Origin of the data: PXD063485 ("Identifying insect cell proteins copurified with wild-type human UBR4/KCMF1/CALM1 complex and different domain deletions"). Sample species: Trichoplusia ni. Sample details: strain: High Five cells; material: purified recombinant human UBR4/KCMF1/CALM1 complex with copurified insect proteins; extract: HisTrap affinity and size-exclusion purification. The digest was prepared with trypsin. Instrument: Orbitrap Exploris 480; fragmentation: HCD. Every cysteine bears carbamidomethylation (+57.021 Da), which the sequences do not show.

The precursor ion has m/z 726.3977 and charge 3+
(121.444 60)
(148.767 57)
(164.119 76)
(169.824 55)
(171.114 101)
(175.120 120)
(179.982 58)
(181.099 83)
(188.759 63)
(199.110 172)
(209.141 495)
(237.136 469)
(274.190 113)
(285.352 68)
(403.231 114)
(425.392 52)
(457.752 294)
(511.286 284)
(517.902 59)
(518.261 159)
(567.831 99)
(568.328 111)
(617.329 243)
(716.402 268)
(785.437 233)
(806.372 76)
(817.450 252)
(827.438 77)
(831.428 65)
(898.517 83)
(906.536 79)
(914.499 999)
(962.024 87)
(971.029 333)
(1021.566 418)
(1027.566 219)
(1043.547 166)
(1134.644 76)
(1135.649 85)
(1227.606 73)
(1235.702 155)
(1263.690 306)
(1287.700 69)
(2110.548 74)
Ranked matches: {"HVPRAVFVDLEPTVVDEVR": "99%"}
Modifications: none
Elemental formula: C98H157N27O29
Precursor mass error: +3.3 ppm
Intensity explained: 80%
Bond coverage: 12 of 18
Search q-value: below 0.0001
Neutral mass: 2176.171 Da
Order not shown by the fragments: H1-V2, P3-V8
Fragment matches: 914.499 [y8]; 209.141 [a2]; 237.136 [b2]; 1021.566 [b9]; 971.029 [y17^2]; 1263.690 [b11]; 457.752 [y8^2]; 511.286 [b9^2]; 716.402 [y6]; 817.450 [y7]; 617.329 [y5]; 199.110 [int(PT)]; 1043.547 [y9]; 518.261 [y4]; 1235.702 [a11]; 175.120 [y1]; 403.231 [y3]; 274.190 [y2]; 568.328 [b10^2 M+1]; 171.114 [int(AV)]; 567.831 [b10^2]; 962.024 [y17-H2O^2]; 1135.649 [b10 M+1]; 181.099 [int(PT-H2O)]; 906.536 [b8]; 1134.644 [b10]